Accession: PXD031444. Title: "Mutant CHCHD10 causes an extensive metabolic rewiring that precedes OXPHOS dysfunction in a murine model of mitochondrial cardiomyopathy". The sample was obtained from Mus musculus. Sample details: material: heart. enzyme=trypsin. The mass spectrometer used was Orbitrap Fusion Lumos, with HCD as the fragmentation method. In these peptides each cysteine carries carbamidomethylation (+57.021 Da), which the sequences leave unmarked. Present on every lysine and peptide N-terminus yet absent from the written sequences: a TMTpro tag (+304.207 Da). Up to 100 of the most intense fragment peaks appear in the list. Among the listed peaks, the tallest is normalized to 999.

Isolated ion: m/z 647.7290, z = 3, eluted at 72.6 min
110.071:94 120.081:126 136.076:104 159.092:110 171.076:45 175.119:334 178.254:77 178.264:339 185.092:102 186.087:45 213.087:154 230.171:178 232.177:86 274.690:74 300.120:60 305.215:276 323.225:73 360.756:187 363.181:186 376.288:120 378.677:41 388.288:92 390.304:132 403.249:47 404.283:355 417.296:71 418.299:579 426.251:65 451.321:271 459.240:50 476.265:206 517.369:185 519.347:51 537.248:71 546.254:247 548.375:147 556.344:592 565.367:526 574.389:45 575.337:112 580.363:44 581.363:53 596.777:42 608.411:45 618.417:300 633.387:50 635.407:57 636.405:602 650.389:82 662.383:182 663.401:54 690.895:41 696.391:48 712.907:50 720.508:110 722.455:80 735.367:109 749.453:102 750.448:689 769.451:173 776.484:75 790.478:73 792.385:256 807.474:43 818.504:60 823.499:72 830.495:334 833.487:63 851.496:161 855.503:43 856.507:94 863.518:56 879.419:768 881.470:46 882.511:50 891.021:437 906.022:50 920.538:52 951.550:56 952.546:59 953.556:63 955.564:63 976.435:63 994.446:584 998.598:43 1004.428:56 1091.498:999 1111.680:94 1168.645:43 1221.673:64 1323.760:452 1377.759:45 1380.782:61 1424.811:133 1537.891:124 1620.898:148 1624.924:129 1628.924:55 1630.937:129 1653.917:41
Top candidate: VLTPDLYN(+0.98)KLR
Certainty: near certain, 99%
Molecular formula: C77[13C]14H151N17[15N]4O24
Monoisotopic mass: 1940.1592 Da
Precursor mass error: +3.1 ppm
Intensity explained: 27%
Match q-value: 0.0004
Protein's organism: Mus musculus
Stretches of unproven order: P4-D5, Y7-N8, K9-L10
Identified fragments:
556.344,y6 2+
1323.760,y8
404.283,b1
830.495,b5
175.119,y1
618.417,b3
305.215,cleaved tag
360.756,y3 2+
517.369,b2
662.383,y8 2+
769.451,y10 2+
1424.811,y9
1537.891,y10
376.288,a1
720.508,y3
136.076,imm Y
1111.680,y6
1221.673,b8
818.504,y4-NH3
712.907,y9 2+
998.598,y5